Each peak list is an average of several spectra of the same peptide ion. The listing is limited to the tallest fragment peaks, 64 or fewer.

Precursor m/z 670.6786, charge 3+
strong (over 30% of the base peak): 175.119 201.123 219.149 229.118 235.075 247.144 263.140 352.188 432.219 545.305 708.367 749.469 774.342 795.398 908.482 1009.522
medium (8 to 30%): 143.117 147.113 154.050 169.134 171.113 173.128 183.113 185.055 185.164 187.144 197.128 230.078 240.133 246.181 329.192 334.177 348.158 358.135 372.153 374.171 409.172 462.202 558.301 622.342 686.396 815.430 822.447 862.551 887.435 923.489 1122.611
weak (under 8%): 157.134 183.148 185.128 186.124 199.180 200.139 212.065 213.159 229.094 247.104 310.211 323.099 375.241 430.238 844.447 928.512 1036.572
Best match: SM[+15.9949]LN[+0.9840]PGSALLTLSYLGAER
Certainty: near certain, 99%
Calculated mass: 2009.0139 Da | Explained intensity: 32% | Cleavages seen: 10 of 18 | Protein match: Enoyl-[acyl-carrier-protein] reductase [NADH] FabI (fabI, P0AEK4)
Annotated peaks: y1 = 175.119, b2 = 235.075, int. YLG = 334.177, b3 = 348.158, y4 = 432.219, y5 = 545.305, y6 = 708.367, y7 = 795.398, y8 = 908.482, y9 = 1009.522, y10 = 1122.611

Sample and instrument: Sample from Escherichia coli. Dissociation method: HCD.